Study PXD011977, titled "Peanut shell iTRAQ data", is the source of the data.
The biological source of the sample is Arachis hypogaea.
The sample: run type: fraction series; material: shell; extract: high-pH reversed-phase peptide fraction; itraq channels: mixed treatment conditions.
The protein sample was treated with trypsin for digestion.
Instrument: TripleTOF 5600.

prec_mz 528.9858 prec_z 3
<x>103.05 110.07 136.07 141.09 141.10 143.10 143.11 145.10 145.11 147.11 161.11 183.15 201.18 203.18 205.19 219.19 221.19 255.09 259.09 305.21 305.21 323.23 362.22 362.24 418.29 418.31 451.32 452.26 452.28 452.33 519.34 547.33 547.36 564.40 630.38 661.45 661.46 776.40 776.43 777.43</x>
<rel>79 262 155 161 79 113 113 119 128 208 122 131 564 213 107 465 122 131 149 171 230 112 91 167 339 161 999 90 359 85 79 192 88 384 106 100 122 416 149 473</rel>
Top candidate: (itraq8)-IETEFPIK(itraq8)
Estimated confidence: near certain, 99%
Modified residues: an iTRAQ 8-plex tag on the N-terminus and an iTRAQ 8-plex tag on K8
Elemental formula: C60[13C]14H121N15[15N]2O20
Calculated mass: 1583.9384 Da
Mass error: -1.8 ppm
Explained intensity: 35%
Observed mass: 1583.936 Da
Residues whose order the peaks leave open: T3-E4
Annotated peaks: {"305.21": "tag ion", "418.29": "b1", "451.32": "y1", "519.34": "a2", "547.33": "b2", "564.40": "y2", "630.38": "b3-18", "661.46": "y3", "777.43": "b4"}